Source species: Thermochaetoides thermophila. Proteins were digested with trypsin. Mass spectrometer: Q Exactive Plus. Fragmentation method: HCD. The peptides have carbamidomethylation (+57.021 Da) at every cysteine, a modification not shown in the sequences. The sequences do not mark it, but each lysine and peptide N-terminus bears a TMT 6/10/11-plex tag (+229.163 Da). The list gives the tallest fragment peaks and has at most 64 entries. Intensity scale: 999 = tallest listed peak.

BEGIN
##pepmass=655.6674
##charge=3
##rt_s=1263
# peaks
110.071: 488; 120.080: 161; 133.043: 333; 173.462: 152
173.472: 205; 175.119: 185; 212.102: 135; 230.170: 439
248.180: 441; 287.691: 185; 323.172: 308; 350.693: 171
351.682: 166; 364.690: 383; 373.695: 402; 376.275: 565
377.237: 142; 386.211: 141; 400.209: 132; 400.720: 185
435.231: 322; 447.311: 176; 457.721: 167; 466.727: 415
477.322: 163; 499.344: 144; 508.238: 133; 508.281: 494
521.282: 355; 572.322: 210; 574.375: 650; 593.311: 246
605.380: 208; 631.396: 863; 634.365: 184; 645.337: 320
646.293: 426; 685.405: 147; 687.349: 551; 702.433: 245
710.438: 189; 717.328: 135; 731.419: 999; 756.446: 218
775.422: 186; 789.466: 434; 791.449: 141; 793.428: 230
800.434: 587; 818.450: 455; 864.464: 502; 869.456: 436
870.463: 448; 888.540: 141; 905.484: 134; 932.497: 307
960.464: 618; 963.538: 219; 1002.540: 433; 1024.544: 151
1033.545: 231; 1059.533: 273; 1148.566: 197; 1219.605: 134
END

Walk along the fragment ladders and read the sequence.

Precursor record: m/z 655.6674 | charge 3+ | neutral mass 1963.980 Da.

y ions read from the C-terminal end; the starting point is water plus a proton (19.018):
y1 175.119: +156.101 = R
y 521.282: +346.163 = an open gap
y 634.365: +113.083 = L/I
y 731.419: +97.054 = P
y 818.450: +87.031 = S
y 932.497: +114.047 = N
y 1033.545: +101.048 = T
y 1148.566: +115.021 = D
y 1219.605: +71.039 = A
Difference between MH+ and the last y ion: 745.38 = an open gap

From a start of one proton (1.007), the b ions read from the N-terminal end:
b1 377.237: +376.230 = F with the terminal +229.16
b2 508.281: +131.044 = M
b3 645.337: +137.056 = H

From b 645.337, y 1219.605 and the neutral mass: 101.05 = T

From these steps alone: FMHTADTNSPL(346.163 Da)R. Each L may be isoleucine.

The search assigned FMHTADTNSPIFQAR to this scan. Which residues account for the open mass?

FQA weighs 346.164, for the gap of 346.163.
Total: 1963.978 Da calculated, 1963.980 Da from the precursor.

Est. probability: 99%
Fragment assignments: imm. H 110.071 | imm. F 120.080 | y1 175.119 | tag ion 230.170 | b3(2+) 323.172 | b4-18(2+) 364.690 | b4(2+) 373.695 | b1 377.237 | b5-18(2+) 400.209 | y7-18(2+) 400.720 | b6-18(2+) 457.721 | b6(2+) 466.727 | b2 508.281 | y4 521.282 | y5 634.365 | b3 645.337 | y6 731.419 | y7-18 800.434 | y7 818.450 | y8 932.497 | y9 1033.545 | y10 1148.566 | y11 1219.605